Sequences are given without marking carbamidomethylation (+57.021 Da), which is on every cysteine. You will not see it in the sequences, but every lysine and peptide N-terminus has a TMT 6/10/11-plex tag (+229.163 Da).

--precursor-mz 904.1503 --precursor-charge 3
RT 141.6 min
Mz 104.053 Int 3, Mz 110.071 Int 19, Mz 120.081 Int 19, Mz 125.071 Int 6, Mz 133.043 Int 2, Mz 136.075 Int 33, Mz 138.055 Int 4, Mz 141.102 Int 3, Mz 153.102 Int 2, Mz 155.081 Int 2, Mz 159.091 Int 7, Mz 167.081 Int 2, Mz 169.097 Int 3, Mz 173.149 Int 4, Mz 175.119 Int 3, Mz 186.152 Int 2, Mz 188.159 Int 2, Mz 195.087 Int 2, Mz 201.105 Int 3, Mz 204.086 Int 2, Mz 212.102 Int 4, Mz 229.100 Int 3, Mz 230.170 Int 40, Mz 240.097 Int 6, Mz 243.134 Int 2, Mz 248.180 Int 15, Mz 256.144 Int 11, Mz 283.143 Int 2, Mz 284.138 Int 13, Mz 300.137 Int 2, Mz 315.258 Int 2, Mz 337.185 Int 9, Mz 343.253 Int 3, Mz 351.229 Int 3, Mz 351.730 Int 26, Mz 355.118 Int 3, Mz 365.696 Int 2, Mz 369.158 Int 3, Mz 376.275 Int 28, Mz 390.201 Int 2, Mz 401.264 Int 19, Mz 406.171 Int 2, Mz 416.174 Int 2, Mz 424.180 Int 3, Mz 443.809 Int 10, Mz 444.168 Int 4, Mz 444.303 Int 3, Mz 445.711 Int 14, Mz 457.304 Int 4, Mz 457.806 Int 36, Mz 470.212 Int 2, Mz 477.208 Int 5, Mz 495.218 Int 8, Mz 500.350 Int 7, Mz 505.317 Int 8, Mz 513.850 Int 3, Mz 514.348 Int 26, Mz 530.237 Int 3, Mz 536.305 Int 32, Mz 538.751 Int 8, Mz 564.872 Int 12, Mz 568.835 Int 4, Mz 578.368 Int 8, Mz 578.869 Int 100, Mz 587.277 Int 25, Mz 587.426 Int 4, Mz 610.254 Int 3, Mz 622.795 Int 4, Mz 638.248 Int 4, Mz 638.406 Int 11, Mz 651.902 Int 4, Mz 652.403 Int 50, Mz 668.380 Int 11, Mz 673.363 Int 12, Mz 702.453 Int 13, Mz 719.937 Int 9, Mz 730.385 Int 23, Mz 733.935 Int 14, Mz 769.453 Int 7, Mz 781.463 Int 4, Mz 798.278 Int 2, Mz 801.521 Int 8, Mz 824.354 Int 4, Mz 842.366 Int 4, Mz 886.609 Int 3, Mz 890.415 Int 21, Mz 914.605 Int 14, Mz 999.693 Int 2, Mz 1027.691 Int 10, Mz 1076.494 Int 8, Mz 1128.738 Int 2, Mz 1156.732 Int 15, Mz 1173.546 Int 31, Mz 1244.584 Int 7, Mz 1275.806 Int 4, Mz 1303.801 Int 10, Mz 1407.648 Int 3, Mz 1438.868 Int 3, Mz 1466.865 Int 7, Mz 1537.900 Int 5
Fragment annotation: 376.275 [y1 +K], 536.305 [y2 +C], 673.363 [y3 +H], 337.185 [y3^2], 730.385 [y4 +G], 365.696 [y4^2], 890.415 [y5 +C], 445.711 [y5^2], 1076.494 [y6 +W], 538.751 [y6^2], 1173.546 [y7 +P], 587.277 [y7^2], 1244.584 [y8 +A], 622.795 [y8^2], 1407.648 [y9 +Y], 587.426 [b1 +K], 702.453 [b2 +D], 351.730 [b2^2], 801.521 [b3 +V], 401.264 [b3^2], 914.605 [b4 +L], 457.806 [b4^2], 1027.691 [b5 +I], 514.348 [b5^2], 1156.732 [b6 +E], 578.869 [b6^2], 1303.801 [b7 +F], 652.403 [b7^2], 1466.865 [b8 +Y], 733.935 [b8^2], 1537.900 [b9 +A], 769.453 [b9^2], 530.237 [y6-NH3^2], 886.609 [a4], 999.693 [a5], 1128.738 [a6], 1275.806 [a7], 1438.868 [a8], 141.102 [AP-CO internal], 169.097 [AP internal], 195.087 [GH internal], 243.134 [IE internal], 256.144 [PW-CO internal], 284.138 [PW internal], 355.118 [CGH internal], 390.201 [IEF internal], 444.168 [PWC internal], 638.248 [PWCGH internal], 798.278 [PWCGHC internal], 110.071 [imm H], 120.081 [imm F], 133.043 [imm C(cam)], 136.075 [imm Y], 159.091 [imm W], 230.170 [tag ion]
Candidate: KDVLIEFYAPWCGHCK, probability 0.99
Mods: only the fixed ones; Molecular formula: C117[13C]12H195N26[15N]3O30S2; Calculated mass: 2709.4380 Da; Mass error: -3.3 ppm; Explained intensity: 79%; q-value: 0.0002; Precursor neutral mass: 2709.429 Da; Stretches of unproven order: none

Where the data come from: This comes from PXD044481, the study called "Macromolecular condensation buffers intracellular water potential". Organism(s): Mus musculus. Recorded for this sample: material: primary lung fibroblasts; tmt channels: control, hypoosmotic, hyperosmotic, low temperature, high temperature (duplicates) mixed in one run. Enzyme used for proteolysis: trypsin. Spectra were acquired by HCD fragmentation; the instrument was Q Exactive.